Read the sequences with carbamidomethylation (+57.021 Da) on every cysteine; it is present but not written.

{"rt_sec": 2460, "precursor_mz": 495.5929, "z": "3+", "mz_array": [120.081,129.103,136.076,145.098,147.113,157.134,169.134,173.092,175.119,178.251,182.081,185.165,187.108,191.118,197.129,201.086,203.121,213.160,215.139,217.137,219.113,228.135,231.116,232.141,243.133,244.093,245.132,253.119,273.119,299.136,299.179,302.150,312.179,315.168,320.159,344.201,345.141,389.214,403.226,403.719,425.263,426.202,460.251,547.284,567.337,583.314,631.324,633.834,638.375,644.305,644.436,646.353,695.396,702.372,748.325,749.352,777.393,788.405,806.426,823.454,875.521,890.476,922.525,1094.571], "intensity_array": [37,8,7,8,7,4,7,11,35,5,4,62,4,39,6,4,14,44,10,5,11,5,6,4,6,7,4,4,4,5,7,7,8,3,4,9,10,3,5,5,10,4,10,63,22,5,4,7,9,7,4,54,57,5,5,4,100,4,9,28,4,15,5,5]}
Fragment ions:
175.12: y1 +R
312.18: y2 +H
425.26: y3 +L
567.34: y5 +AA
638.38: y6 +A
695.40: y7 +G
823.45: y8 +Q
922.53: y9 +V
1094.57: y11 +GD
583.31: y12++ +A
633.83: y13++ +T
219.11: b2 +AF
320.16: b3 +T
806.43: y8-NH3
403.72: y8-NH3++
302.15: b3-H2O
644.31: b7-H2O
191.12: a2
244.09: internal-AGD
345.14: internal-TAGD
120.08: immonium F
Proposed sequence: AFTAGDVQGAAALHR (prob. 99%)
Chemical formula: C64H101N21O20
Theoretical neutral mass: 1483.7532 Da
Matched intensity: 37%
Cleavages seen: 11 of 14
Residues the ladder does not order: A1-F2, G5-D6
Likely interfering peptide: VLMVSAVDR, charge 2, m/z 495.28; its peaks: b2 213.16, b3 344.20, y3 389.21, y4 460.25, y5 547.28, y6 646.35, y7 777.39, y8 890.48

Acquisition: The sample originates from Moorella thermoacetica ATCC 39073. Sample conditions: strain: ATCC 39073. The enzyme used for digestion was trypsin. Acquisition details: instrument Orbitrap Fusion Lumos, fragmentation HCD.